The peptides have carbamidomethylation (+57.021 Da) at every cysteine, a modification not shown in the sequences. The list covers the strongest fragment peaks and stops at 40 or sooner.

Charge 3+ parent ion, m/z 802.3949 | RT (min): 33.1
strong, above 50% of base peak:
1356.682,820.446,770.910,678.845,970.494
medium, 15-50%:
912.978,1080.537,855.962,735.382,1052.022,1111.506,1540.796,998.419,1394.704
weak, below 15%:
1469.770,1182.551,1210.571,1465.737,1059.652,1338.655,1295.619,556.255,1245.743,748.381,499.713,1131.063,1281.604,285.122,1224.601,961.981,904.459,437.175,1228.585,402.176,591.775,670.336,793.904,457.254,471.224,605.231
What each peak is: 1356.682 y13, 678.845 y13^2, 1469.770 y14, 735.382 y14^2, 1540.796 y15, 770.910 y15^2, 820.446 y16^2, 855.962 y17^2, 912.978 y18^2, 970.494 y19^2, 1052.022 y20^2, 1080.537 y21^2, 1131.063 y22^2, 1338.655 y13-18, 670.336 y13-17^2, 904.459 y18-17^2, 961.981 y19-17^2, 285.122 b4-18
Candidate peptides: {"GSTGYDNAVALPAGGRGDEEELVK": "90%"}
Modified residues: none; Formula: C101H161N29O39; Theoretical neutral mass: 2404.1506 Da; Precursor error: +5.1 ppm; Share of listed intensity explained: 77%; Bond coverage: 10 of 23; Source protein: Oxygen-evolving enhancer protein 1-1, chloroplastic (PSBO1, P23321); Cleavage: one end was not made by the enzyme; Order taken from the database: G1-S2, P12-K24

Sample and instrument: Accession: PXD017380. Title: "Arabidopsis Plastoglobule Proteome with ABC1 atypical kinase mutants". Taxonomy: Arabidopsis thaliana. The protein sample was treated with trypsin for digestion. The instrument was Q Exactive.